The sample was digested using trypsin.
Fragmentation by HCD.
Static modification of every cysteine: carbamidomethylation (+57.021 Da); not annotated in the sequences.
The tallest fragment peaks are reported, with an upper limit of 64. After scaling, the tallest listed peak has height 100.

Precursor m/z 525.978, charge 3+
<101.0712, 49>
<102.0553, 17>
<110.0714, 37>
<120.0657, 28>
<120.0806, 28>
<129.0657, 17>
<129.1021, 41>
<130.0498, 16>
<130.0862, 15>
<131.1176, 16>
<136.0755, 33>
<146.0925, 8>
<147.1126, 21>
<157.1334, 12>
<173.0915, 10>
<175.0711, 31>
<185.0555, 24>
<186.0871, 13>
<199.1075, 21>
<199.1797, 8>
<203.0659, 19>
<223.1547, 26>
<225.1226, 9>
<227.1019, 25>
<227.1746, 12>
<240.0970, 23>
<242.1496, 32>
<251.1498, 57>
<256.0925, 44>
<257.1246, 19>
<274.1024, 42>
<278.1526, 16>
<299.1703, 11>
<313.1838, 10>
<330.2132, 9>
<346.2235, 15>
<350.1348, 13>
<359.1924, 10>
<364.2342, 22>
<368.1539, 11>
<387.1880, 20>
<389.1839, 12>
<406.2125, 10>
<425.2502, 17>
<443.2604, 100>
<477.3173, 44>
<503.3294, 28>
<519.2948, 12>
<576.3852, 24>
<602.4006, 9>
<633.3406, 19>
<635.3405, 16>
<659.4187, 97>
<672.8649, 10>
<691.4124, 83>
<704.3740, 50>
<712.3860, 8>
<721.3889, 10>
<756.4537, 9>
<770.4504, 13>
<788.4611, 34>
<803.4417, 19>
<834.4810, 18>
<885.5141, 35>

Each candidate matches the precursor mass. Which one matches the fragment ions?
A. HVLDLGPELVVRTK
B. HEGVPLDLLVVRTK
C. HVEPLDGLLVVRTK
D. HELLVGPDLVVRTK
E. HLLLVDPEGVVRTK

E, namely HLLLVDPEGVVRTK. b and y ions with a match: 4 for A, 4 for B, 3 for C, 3 for D and 13 for E.

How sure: high, 99%
Peak annotations: imm E = 102.0553; imm H = 110.0714; y1-H2O+ = 129.1021; y1-NH3+ = 130.0862; y1+ = 147.1126; internal PE-CO = 199.1075; internal LL-CO = 199.1797; a2+ = 223.1547; internal PE = 227.1019; internal LL = 227.1746; b2+ = 251.1498; y6++ = 330.2132; b3-H2O+ = 346.2235; b3+ = 364.2342; y8++ = 443.2604; b4+ = 477.3173; y4+ = 503.3294; b5+ = 576.3852; y5+ = 602.4006; y6+ = 659.4187; b6+ = 691.4124; b7-H2O+ = 770.4504; b7+ = 788.4611; y8+ = 885.5141
Apparently also in the isolation window: DSAIQQQVANLQMK, charge 3, m/z 525.27; its peaks: b2+ = 203.0659; b3+ = 274.1024; y2+ = 278.1526; b4+ = 387.1880; y3+ = 406.2125; y4+ = 519.2948; y5+ = 633.3406; y6+ = 704.3740; y7+ = 803.4417